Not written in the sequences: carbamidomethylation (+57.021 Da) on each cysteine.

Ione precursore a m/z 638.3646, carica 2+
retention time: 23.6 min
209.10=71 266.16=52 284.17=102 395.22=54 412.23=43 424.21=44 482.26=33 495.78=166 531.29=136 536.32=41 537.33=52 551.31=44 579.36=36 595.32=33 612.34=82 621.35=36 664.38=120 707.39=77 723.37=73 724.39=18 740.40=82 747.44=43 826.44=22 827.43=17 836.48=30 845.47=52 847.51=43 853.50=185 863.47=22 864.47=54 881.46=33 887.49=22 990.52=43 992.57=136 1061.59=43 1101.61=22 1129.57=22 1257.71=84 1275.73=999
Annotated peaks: 853.50: y7 | 495.78: y8++ | 531.29: y9++ | 992.57: b9 | 664.38: b6 | 284.17: y2 | 612.34: y5 | 740.40: y6 | 723.37: y6-NH3 | 266.16: y2-H2O | 412.23: y3 | 1061.59: y9 | 536.32: b5 | 595.32: y5-NH3 | 836.48: y7-NH3
Proposed sequence: TIAHLQTVQHK (prob. 0.99)
Precursor error: +4.0 ppm; Cleavages seen: 7 of 10; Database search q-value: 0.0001; Order taken from the database: T1-I2, T7-V8, H10-K11

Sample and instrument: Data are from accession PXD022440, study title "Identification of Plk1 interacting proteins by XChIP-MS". Sampled organism(s): Xenopus laevis. The sample: material: chromatin immunoprecipitate from sperm nuclei replicated in egg extract; extract: formaldehyde cross-linked chromatin immunoprecipitation, in-gel tryptic digest. Digest: trypsin. The instrument used was TripleTOF 4600.